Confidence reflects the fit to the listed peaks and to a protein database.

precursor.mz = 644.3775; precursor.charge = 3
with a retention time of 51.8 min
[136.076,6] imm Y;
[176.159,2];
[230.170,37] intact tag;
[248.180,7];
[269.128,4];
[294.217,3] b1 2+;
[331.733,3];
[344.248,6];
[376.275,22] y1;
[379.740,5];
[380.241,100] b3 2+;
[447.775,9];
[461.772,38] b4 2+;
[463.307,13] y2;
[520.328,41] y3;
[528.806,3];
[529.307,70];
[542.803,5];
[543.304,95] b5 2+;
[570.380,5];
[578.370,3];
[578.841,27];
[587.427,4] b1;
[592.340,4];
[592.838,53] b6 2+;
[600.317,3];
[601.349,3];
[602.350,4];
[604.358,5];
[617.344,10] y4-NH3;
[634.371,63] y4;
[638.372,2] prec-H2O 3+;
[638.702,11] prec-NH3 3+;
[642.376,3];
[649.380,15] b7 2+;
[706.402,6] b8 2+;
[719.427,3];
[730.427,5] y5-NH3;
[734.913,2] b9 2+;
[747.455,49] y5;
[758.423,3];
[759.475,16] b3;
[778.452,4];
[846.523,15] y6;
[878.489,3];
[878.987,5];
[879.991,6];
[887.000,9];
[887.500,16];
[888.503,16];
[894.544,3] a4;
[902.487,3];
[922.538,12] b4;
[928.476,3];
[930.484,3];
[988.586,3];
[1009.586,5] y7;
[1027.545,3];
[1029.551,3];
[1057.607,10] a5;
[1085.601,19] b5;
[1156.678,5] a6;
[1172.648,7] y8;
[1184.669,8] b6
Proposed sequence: [+229.1629]-K[+229.1629]GDYYVLNGSK[+229.1629], probability 0.99
Modifications: a TMT 6/10/11-plex tag on the N-terminus, a TMT 6/10/11-plex tag on K1 and a TMT 6/10/11-plex tag on K11
Formula: C80[13C]12H146N17[15N]3O24
Theoretical neutral mass: 1930.1132 Da
From protein: Isovaleryl-CoA dehydrogenase, mitochondrial (Ivd, Q9VSL9)
Organism: Drosophila melanogaster
Order not fixed by the main ion series: G2-D3

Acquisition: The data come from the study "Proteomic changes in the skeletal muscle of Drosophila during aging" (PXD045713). The sample is from Drosophila melanogaster. Sample conditions: run type: fraction series; strain: w1118; material: thorax (skeletal muscle), male; mixed conditions: age 1 week and 8 weeks; fraction: 3. Digestion enzyme: trypsin. Mass spectrometer Orbitrap Fusion, fragmentation HCD.